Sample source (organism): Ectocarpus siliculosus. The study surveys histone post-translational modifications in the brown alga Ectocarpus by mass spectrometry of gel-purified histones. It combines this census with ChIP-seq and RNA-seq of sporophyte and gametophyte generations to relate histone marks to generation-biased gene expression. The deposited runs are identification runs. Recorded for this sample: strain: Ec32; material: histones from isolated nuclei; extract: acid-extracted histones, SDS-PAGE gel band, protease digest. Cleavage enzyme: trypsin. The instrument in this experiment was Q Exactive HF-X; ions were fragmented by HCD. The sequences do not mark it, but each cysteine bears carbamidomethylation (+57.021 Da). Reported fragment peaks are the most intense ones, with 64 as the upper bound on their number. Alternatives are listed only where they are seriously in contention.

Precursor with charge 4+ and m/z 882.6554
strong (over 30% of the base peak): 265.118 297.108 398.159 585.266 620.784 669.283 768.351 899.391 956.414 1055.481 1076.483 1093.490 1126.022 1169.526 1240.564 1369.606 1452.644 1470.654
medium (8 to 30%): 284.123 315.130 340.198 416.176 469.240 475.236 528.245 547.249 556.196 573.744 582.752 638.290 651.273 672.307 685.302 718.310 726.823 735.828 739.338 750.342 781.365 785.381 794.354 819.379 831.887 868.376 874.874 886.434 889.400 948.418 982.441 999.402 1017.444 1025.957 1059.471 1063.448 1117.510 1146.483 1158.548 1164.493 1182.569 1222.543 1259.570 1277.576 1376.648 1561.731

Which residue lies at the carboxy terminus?
R = arginine.

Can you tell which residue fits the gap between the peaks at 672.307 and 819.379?
The two peaks differ by 147.072; this matches phenylalanine (F), residue mass 147.068.

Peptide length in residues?
31 residues in total.

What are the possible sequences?
#1 GHGGSLYFEDTIVTSWDTPNKEPQETYENGR, probability 0.99

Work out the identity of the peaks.
340.198	internal PNK
469.240	internal PNKE
547.249	y9(2+)
573.744	b11-H2O(2+)
582.752	b11(2+)
638.290	y5
672.307	b7
739.338	y6
781.365	y13(2+)
819.379	b8
831.887	y14(2+)
868.376	y7
889.400	y15(2+)
948.418	b9
982.441	y16(2+)
1017.444	y17-NH3(2+)
1025.957	y17(2+)
1063.448	b10
1076.483	y18(2+)
1093.490	y9
1117.510	y19-NH3(2+)
1126.022	y19(2+)
1146.483	b11-H2O
1164.493	b11
1182.569	y20(2+)
1222.543	y10
1259.570	b12-H2O
1277.576	b12
1376.648	b13
1561.731	y13

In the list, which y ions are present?
y5, y6, y7, y9, y10, y13, y14, y15, y16, y17, y18, y19 and y20.

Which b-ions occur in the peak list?
b7, b8, b9, b10, b11, b12 and b13.

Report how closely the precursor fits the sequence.
Error in ppm: +0.3 (calculated m/z 882.6551).

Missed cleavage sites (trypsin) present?
1, after K21.